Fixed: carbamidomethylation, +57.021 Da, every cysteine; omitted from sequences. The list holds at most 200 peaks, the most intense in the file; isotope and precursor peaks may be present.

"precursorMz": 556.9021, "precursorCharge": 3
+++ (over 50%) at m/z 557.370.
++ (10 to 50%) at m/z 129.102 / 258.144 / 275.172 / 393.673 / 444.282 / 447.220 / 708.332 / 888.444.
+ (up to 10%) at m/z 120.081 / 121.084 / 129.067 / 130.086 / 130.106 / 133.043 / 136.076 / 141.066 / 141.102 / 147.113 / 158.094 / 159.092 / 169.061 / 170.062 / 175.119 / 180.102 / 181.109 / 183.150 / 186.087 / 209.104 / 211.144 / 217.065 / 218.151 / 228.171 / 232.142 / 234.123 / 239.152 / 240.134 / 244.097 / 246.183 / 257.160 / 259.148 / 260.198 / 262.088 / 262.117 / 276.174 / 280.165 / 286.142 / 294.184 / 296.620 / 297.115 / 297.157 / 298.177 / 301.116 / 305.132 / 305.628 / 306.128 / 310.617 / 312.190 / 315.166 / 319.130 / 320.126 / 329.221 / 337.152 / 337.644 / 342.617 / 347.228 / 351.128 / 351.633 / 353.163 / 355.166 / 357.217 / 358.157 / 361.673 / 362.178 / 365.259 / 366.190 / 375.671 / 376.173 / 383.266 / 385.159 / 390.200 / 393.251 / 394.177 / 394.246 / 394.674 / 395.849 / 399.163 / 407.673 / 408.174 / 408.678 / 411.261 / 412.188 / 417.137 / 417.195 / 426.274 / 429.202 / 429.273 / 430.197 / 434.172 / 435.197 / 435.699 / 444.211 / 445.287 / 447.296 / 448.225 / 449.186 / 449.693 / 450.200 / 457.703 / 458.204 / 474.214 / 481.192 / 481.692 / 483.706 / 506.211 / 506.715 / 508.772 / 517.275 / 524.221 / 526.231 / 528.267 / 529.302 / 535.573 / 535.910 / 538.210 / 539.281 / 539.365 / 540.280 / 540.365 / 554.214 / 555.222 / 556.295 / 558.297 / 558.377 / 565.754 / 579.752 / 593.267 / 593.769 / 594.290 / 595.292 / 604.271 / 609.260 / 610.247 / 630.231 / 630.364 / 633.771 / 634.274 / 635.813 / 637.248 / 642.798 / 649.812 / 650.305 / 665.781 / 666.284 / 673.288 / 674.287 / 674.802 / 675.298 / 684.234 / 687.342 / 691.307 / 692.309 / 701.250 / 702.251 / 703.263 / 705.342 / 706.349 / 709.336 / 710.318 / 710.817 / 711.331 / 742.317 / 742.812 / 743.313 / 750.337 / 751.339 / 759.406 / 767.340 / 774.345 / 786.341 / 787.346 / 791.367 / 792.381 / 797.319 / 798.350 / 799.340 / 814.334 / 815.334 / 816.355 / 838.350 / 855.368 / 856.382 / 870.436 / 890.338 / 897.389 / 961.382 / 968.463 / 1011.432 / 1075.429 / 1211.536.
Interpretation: ANAHCM(+15.99)LM(+15.99)NFGDQK 99%
Mods: oxidation on M6 and oxidation on M8; Molecular formula: C67H105N21O23S3; Monoisotopic mass: 1667.6854 Da; Share of listed intensity explained: 34%; Cleavages seen: 11 of 13; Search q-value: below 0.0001; Stretches of unproven order: A3-C5
Fragment annotation:
- Imm-F, 120.081
- Imm-F isotope, 121.084
- y1-18, 129.102
- y1-17, 130.086
- y1-18 isotope, 130.106
- Imm-C(cam), 133.043
- y1, 147.113
- a2, 158.094
- b2-17, 169.061
- b2-17 isotope, 170.062
- b2, 186.087
- y2-18, 257.160
- y2-17, 258.144
- y2-17 isotope, 259.148
- y2, 275.172
- y2 isotope, 276.174
- int GDQ, 301.116
- int FGD, 320.126
- b6-17^2, 342.617
- b6^2, 351.128
- b6^2 isotope, 351.633
- y3, 390.200
- b7^2, 407.673
- b7^2 isotope, 408.174
- b7^2 2nd isotope, 408.678
- y4-17, 430.197
- y4, 447.220
- y4 isotope, 448.225
- b8^2, 481.192
- b8^2 isotope, 481.692
- prec-64^3, 535.573
- prec-64^3 isotope, 535.910
- b9^2, 538.210
- b5, 554.214
- y5, 594.290
- y5 isotope, 595.292
- b6-64, 637.248
- y6-17, 691.307
- y6-17 isotope, 692.309
- b6, 701.250
- b6 isotope, 702.251
- y6, 708.332
- y6 isotope, 709.336
- y12^2, 742.317
- y12^2 isotope, 742.812
- y12^2 2nd isotope, 743.313
- b7-64, 750.337
- b7-64 isotope, 751.339
- a7, 786.341
- a7 isotope, 787.346
- y7-64, 791.367
- y13^2, 799.340
- b7, 814.334
- b7 isotope, 815.334
- y7, 855.368

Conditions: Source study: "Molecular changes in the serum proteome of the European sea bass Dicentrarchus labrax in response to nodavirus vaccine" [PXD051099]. Sample source (organism): Dicentrarchus labrax. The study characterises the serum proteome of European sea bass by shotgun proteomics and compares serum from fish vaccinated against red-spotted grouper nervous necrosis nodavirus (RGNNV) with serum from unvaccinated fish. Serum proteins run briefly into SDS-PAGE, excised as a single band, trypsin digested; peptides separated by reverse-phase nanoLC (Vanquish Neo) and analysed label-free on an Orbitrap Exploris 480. The sample was digested using trypsin. Instrument of acquisition: Orbitrap Exploris 480.